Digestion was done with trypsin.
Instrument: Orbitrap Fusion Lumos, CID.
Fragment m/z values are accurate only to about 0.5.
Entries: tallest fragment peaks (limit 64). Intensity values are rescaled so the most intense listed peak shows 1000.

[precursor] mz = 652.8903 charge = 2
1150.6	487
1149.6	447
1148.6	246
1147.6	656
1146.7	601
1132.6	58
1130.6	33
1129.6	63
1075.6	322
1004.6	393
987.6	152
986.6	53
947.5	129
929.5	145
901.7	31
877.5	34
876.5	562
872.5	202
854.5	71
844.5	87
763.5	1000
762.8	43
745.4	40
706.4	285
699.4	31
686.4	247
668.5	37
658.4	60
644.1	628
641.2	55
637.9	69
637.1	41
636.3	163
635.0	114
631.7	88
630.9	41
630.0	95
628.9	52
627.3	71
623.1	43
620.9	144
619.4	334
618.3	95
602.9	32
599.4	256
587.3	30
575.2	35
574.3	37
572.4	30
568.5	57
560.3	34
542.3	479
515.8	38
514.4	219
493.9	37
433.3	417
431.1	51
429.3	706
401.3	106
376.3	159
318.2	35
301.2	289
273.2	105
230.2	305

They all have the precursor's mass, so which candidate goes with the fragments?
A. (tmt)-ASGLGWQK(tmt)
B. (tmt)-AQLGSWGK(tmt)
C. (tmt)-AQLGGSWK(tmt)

B
Matched b and y ion counts: 5 for A, 14 for B and 10 for C.

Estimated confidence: very strong
Labelled peaks:
| m/z | ion |
|---|---|
| 273.2 | a1+ |
| 301.2 | b1+ |
| 376.3 | y1+ |
| 401.3 | a2+ |
| 429.3 | b2+ |
| 433.3 | y2+ |
| 514.4 | a3+ |
| 542.3 | b3+ |
| 599.4 | b4+ |
| 619.4 | y3+ |
| 644.1 | parent-H2O++ |
| 658.4 | a5+ |
| 668.5 | b5-H2O+ |
| 686.4 | b5+ |
| 706.4 | y4+ |
| 745.4 | y5-H2O+ |
| 763.5 | y5+ |
| 844.5 | a6+ |
| 854.5 | b6-H2O+ |
| 872.5 | b6+ |
| 876.5 | y6+ |
| 877.5 | y6+ 13C |
| 929.5 | b7+ |
| 986.6 | y7-H2O+ |
| 987.6 | y7-NH3+ |
| 1004.6 | y7+ |